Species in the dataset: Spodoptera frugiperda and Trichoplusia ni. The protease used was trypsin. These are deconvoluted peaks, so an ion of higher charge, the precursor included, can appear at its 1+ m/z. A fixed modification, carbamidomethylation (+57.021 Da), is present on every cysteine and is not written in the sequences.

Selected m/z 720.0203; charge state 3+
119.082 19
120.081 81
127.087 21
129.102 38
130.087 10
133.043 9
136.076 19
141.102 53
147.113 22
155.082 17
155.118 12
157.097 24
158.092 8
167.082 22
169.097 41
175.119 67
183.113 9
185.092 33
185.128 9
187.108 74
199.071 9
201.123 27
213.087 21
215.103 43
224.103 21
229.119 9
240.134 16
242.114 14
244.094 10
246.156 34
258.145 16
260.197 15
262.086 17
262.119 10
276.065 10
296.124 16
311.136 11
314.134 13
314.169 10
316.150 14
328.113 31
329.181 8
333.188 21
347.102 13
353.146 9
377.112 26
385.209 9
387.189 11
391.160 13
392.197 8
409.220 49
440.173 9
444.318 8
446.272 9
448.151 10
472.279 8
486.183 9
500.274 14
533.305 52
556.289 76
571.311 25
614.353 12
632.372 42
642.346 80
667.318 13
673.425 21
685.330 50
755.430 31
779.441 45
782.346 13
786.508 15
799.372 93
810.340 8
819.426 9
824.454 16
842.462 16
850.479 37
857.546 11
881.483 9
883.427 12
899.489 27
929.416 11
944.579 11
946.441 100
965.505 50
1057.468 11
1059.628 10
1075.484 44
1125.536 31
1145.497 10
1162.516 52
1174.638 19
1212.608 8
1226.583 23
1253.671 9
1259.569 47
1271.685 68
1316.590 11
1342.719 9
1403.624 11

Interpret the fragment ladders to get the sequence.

The precursor appears at m/z 720.0203 with charge 3+; its neutral mass is 2157.039 Da.

y ladder (C-terminus first), start = water + proton (19.018):
y1 175.119: +156.101 = R
y2 246.156: +71.037 = A
y3 409.220: +163.064 = Y
y4 556.289: +147.069 = F
y5 685.330: +129.041 = E
y6 799.372: +114.042 = N
y7 946.441: +147.069 = F
y8 1075.484: +129.043 = E
y9 1162.516: +87.032 = S
y10 1259.569: +97.053 = P
y11 1316.590: +57.021 = G
y12 1403.624: +87.034 = S
How far from the last y ion to MH+? 754.42 = residues left unassigned

b-ion ladder, read starting at the N-terminus, from a single proton (1.007):
b2 258.145: +257.138 = perhaps E + K, or R + T (order unknown)
b3 387.189: +129.044 = E
b4 500.274: +113.085 = L/I
b5 571.311: +71.037 = A
b6 642.346: +71.035 = A
b7 755.430: +113.084 = L/I
b8 842.462: +87.032 = S
b9 899.489: +57.027 = G
b ion 1212.608: +313.119 = residues left unassigned

Together the steps give [gap 257.138]ELAALSGPSEFNEFYAR, with each open stretch written as its mass. Each L may be isoleucine.

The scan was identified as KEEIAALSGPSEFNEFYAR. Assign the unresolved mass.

257.138 Da is KE, whose residues add up to 257.138.
Its calculated mass is 2157.038 Da, and the precursor gives 2157.039.

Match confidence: very strong, 99%
Annotation: {"946.441": "y7", "799.372": "y6", "120.081": "imm. F", "642.346": "b6", "556.289": "y4", "175.119": "y1", "1162.516": "y9", "685.330": "y5", "409.220": "y3", "1259.569": "y10", "1075.484": "y8", "246.156": "y2", "185.092": "b3-H2O^2+", "755.430": "b7", "201.123": "int LS", "899.489": "b9", "571.311": "b5", "127.087": "int GP-CO", "224.103": "int SGP-H2O", "136.076": "imm. Y", "155.082": "int GP", "296.124": "int PSE-H2O", "258.145": "b2", "824.454": "b8-H2O", "240.134": "b2-H2O", "842.462": "b8", "242.114": "int SGP", "500.274": "b4", "391.160": "int EFN", "782.346": "y6-NH3", "314.134": "int PSE", "667.318": "y5-H2O", "614.353": "a6", "1057.468": "y8-H2O", "1316.590": "y11", "311.136": "int FY", "1403.624": "y12", "929.416": "y7-NH3", "387.189": "b3", "262.119": "int FN", "244.094": "int NE", "1145.497": "y9-NH3", "314.169": "int EIA", "385.209": "int EIAA", "183.113": "int LS-H2O", "185.128": "int IA", "1212.608": "b12", "392.197": "y3-NH3", "329.181": "int ALSG", "158.092": "y1-NH3", "472.279": "a4"}